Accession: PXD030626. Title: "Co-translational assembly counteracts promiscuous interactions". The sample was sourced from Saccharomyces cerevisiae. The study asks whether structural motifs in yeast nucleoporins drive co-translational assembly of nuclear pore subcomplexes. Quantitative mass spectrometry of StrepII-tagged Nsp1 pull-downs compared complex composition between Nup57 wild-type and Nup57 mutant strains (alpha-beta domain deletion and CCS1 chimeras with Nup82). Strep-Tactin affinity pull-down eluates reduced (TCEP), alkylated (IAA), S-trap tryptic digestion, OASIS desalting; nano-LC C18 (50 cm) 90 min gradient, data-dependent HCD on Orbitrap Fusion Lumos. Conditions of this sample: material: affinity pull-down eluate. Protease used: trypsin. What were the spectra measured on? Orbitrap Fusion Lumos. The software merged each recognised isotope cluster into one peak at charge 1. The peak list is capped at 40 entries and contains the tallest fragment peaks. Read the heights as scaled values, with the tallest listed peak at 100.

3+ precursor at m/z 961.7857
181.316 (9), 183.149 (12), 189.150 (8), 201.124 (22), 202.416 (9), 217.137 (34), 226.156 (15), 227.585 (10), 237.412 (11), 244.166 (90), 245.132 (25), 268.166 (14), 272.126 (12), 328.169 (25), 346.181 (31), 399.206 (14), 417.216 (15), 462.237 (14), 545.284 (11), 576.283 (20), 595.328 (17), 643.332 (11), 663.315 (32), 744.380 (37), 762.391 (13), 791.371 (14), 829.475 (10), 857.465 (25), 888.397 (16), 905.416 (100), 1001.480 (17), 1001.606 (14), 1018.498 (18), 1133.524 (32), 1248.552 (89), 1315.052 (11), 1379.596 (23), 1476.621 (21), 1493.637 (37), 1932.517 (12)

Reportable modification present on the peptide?
No modification to report.

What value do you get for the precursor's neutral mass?
By the relation M = (m/z − 1.00728) × 3, M is 2882.335 Da.

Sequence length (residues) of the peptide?
The peptide has 26 residues.

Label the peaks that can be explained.
244.166 -> y2; 462.237 -> y4; 576.283 -> y5; 663.315 -> y6; 791.371 -> y7; 905.416 -> y8; 1018.498 -> y9; 1133.524 -> y10; 1248.552 -> y11; 1379.596 -> y12; 1493.637 -> y13; 245.132 -> b2; 346.181 -> b3; 762.391 -> b7; 226.156 -> y2-H2O; 888.397 -> y8-NH3; 1001.480 -> y9-NH3; 1476.621 -> y13-NH3; 328.169 -> b3-H2O; 643.332 -> b6-H2O; 744.380 -> b7-H2O; 857.465 -> b8-H2O; 217.137 -> a2; 272.126 -> GVD internal; 417.216 -> TIMA internal

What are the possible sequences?
- LMTIMATLMGVDLNMDDINQSNSMPK: 0.99

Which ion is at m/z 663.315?
Peak m/z 663.315 -> y6: the last 6 residues (SNSMPK), charge 1+.

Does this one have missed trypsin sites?
None present.

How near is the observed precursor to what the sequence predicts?
We calculate m/z 961.7858, so the error is -0.1 ppm.